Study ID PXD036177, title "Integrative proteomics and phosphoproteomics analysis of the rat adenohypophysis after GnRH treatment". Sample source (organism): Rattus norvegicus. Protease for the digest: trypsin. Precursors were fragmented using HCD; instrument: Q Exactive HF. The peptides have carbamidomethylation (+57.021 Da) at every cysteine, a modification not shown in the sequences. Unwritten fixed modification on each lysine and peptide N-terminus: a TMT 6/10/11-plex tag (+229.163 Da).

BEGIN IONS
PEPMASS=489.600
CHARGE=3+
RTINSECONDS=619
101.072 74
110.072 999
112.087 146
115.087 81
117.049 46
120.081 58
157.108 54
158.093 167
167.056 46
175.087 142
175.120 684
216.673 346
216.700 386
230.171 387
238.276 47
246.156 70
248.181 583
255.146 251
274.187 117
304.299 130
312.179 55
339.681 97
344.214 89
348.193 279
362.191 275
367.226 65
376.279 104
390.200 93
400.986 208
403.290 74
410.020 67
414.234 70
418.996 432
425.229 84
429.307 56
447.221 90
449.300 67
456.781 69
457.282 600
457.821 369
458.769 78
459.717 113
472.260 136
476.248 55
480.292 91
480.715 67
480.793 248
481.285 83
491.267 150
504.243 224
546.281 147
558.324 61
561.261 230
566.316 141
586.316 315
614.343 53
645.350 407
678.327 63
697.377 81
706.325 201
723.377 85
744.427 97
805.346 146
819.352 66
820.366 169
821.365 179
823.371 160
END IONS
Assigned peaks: 175.120 (y1); 312.179 (y2); 546.281 (y4); 645.350 (y5); 344.214 (b1); 586.316 (b3); 723.377 (b4); 362.191 (b4^2+); 157.108 (y1-H2O); 158.093 (y1-NH3); 558.324 (a3); 101.072 (immonium Q); 110.072 (immonium H); 112.087 (immonium R-NH3); 120.081 (immonium F); 230.171 (intact tag)
ID: NQNHVVFSHR, probability 99%
Mods: only the fixed ones | Molecular formula: C61[13C]4H100N21[15N]O17 | Monoisotopic mass: 1465.7741 Da | Share of listed intensity explained: 34% | Cleavages seen: 7 of 9 | Protein match: RING finger protein 37 (Ubox5, Q3T1H9) | Protein positions: 125-134 | Measured neutral mass: 1465.778 Da | Residues whose order the peaks leave open: Q2-N3, F7-S8